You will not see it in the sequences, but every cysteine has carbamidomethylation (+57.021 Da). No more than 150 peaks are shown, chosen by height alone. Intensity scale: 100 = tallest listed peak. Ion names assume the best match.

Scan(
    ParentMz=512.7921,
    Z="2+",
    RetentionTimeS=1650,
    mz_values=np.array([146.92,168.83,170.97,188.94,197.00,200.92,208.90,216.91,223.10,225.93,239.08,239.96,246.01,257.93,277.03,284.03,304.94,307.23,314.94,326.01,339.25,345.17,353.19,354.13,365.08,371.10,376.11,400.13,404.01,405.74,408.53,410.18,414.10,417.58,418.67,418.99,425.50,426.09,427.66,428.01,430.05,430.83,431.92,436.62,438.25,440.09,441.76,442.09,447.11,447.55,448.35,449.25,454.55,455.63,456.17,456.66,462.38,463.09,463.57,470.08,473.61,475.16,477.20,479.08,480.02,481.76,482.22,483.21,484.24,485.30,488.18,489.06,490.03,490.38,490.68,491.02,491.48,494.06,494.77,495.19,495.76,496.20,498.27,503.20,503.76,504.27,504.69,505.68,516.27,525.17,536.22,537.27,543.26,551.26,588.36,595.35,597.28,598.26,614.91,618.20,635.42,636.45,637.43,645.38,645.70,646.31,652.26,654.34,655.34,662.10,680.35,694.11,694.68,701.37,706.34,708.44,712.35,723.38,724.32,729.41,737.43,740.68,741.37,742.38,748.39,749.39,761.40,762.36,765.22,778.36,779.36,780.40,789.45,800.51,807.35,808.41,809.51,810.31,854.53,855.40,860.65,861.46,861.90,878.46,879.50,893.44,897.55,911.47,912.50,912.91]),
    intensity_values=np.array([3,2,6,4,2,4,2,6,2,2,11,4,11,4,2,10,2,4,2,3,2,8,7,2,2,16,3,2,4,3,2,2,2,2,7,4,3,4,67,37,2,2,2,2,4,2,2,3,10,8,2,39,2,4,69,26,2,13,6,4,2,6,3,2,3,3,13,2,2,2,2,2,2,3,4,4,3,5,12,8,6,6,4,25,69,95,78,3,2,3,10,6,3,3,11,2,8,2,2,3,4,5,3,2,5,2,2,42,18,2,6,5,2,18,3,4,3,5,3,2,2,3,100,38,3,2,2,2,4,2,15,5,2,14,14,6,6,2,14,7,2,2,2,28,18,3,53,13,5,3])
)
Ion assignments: y2 = 246.01, b3 = 284.03, y3 = 345.17, b4-18 = 353.19, b4-18 M+1 = 354.13, b4 or y7^2 = 371.10, y8^2 = 427.66, y9^2 = 456.17, y4 = 482.22, y4 M+1 = 483.21, prec-18^2 = 503.76, prec-17^2 = 504.69, b6 = 543.26, y5 = 597.28, y5 M+1 = 598.26, y6 = 654.34, y6 M+1 = 655.34, b7 = 680.35, y7-18 = 723.38, y7 = 741.37, y7 M+1 = 742.38, b8-18 = 761.40, b8 = 779.36, b8 M+1 = 780.40, y8 = 854.53, y8 M+1 = 855.40, b9 = 878.46, b9 M+1 = 879.50, y9-18 = 893.44, y9 = 911.47, y9 M+1 = 912.50
ID: LGLSGDHVVK (prob. 99%)
Molecular formula: C45H77N13O14
Monoisotopic mass: 1023.5713 Da
Error: -1.6 ppm
Bond coverage: 9 of 9
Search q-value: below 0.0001
Protein: Nucleotide sugar dehydrogenase (HLI17_00490, A0A7Y2R005)
Position in protein: 435-444
Observed mass: 1023.570 Da
Stretches of unproven order: none

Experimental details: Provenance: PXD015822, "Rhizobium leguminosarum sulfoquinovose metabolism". Origin (species): Rhizobium cf. leguminosarum. Experimental condition: material: whole cell lysate; treatment: sulfoquinovose. Digestion was done with trypsin. Instrument and fragmentation method: LTQ Orbitrap Elite, CID. Fragment m/z values are accurate only to about 0.5.